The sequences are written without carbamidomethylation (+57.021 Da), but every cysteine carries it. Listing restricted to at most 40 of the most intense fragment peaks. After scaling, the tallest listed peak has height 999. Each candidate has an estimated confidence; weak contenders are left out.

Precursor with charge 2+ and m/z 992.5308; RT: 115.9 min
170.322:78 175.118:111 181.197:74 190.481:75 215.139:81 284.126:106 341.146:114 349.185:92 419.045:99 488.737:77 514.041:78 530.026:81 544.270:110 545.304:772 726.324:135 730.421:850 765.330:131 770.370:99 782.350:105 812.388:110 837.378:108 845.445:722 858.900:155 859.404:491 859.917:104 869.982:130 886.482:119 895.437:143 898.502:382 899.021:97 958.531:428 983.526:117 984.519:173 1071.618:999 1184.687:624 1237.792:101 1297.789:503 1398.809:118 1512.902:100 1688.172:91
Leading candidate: GMGPENTLILIDGKPVSSR
P(correct): 99%
Mods: none | Formula: C85H146N24O28S | Error: +0.6 ppm | Intensity explained: 72% | Protein match: Ferrienterobactin receptor (fepA, P05825) | Location: 98-116 | Species: Escherichia coli | Neutral mass: 1983.047 Da | Residues the ladder does not order: G1-M2, P4-E5, G13-K14, P15-V16
Fragment ions:
1071.618  y10+
730.421  y7+
545.304  y5+
845.445  y8+
1184.687  y11+
1297.789  y12+
958.531  y9+
898.502  y17++
895.437  b9-H2O+
869.982  y16++
1398.809  y13+
983.526  prec-H2O++
341.146  int. PEN
175.118  y1+
284.126  int. GPE
782.350  b8-H2O+
1512.902  y14+
349.185  y3+
215.139  int. TL

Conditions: The study's record names Escherichia coli and Bacillus subtilis subsp. subtilis 6051-HGW. Sample conditions: strain: K12; material: cells; medium: M9 minimal medium with glucose; treatment: glucose-2-13C labeling; dose: 0% 13C2 glucose (natural abundance). enzyme=trypsin. The mass spectrometer used was Q Exactive Plus, with HCD as the fragmentation method.